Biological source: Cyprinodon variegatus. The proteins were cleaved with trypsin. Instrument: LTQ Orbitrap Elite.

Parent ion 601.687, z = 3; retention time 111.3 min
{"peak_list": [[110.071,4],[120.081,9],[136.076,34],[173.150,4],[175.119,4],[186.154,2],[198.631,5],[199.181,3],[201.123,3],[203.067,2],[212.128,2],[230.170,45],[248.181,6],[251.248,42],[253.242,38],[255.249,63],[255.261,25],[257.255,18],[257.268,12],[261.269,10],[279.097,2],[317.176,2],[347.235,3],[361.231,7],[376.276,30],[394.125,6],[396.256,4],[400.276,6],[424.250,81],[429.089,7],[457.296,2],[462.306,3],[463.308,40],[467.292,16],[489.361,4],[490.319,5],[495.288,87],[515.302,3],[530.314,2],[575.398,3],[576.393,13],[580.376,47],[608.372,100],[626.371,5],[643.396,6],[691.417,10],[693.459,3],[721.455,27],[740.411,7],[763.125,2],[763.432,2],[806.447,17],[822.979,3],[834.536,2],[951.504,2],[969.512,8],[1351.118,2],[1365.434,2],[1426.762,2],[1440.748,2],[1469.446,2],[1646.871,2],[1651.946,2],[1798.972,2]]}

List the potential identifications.
(tmt)-H(cam)ALIIYDDLSK(tmt)
Reliability: 90%

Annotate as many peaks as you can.
imm(H) 110.071, imm(Y) 136.076, int(LS) 201.123, cleaved tag 230.170, int(YD) 279.097, b4^2 361.231, y1 376.276, int(YDD) 394.125, a1 396.256, b1 424.250, y2 463.308, a2 467.292, b2 495.288, y3 576.393, a3 580.376, b3 608.372, y4 691.417, a4 693.459, b4 721.455, y5 806.447, b5 834.536, y6-18 951.504, y6 969.512

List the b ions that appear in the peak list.
b1, b2, b3, b4 and b5.

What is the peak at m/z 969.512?
mz=969.512; ion=y6; description=the last 6 residues (YDDLSK), charge 1+